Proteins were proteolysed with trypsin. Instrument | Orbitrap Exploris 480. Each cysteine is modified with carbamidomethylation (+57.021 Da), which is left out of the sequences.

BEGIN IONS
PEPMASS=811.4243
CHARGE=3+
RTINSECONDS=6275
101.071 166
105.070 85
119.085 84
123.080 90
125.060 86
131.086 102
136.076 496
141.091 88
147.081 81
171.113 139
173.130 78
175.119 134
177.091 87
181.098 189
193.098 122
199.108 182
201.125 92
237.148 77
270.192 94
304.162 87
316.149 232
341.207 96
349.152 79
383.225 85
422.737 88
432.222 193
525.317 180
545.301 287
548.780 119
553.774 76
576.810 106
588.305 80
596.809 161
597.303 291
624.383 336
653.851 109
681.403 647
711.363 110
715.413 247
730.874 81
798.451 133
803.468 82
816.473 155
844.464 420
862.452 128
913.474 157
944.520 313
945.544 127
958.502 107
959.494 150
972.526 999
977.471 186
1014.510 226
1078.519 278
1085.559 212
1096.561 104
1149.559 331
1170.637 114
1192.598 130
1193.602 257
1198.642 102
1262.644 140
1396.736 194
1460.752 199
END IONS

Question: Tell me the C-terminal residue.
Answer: Arginine, i.e. R.

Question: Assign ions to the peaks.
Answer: imm Q (101.071), imm Y (136.076), int(AV) (171.113), y1 (175.119), int(PT-H2O) (181.098), int(PT) (199.108), b2 (270.192), y2 (304.162), b7(2+) (341.207), int(GYQ) (349.152), b8(2+) (422.737), y3 (432.222), b5 (525.317), y4 (545.301), b11-H2O(2+) (576.810), b6 (624.383), b7 (681.403), y6 (715.413), y13(2+) (730.874), y7-CH4SO (798.451), a8 (816.473), b8 (844.464), y7 (862.452), y8-CH4SO (913.474), b9 (972.526), y8 (977.471), y9 (1078.519), y10-CH4SO (1085.559), y10 (1149.559), b11 (1170.637), y11-CH4SO (1198.642), y11 (1262.644), y13-CH4SO (1396.736), y13 (1460.752)

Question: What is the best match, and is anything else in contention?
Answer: RIPSAVGYQPTLATDM[+15.9949]GLLQER
Reliability: confident

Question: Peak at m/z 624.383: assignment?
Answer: At m/z 624.383: b6, corresponding to the first 6 residues (RIPSAV), charge 1+.

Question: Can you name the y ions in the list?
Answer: y1, y2, y3, y4, y6, y7, y8, y9, y10, y11 and y13.